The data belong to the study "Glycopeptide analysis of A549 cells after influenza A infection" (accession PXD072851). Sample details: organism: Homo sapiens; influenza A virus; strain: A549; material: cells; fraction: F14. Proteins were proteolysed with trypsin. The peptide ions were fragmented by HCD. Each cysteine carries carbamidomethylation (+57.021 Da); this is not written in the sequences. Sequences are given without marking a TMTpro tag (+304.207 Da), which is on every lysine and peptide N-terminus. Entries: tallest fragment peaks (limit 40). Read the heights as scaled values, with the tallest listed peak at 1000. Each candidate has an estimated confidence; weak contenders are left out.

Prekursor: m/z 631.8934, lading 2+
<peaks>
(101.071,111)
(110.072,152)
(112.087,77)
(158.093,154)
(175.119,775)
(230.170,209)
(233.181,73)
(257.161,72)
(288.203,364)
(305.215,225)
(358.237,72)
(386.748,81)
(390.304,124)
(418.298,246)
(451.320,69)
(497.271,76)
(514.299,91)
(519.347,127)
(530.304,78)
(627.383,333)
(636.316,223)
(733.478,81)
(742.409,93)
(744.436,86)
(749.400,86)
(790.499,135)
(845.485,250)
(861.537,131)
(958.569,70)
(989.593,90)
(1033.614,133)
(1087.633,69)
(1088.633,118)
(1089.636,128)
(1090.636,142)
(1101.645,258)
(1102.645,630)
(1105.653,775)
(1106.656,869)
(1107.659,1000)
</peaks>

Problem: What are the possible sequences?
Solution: LTLTGAQVR
Reliability: high
Runners-up: n/a

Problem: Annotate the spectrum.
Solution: {"imm. Q": 101.071, "imm. R-NH3": 112.087, "y1-NH3": 158.093, "y1": 175.119, "y2-NH3": 257.161, "intact tag": 305.215, "a1": 390.304, "b1": 418.298, "b2": 519.347, "y5": 530.304, "b4": 733.478, "y7": 744.436, "b5": 790.499, "y8": 845.485, "b6": 861.537, "b7": 989.593}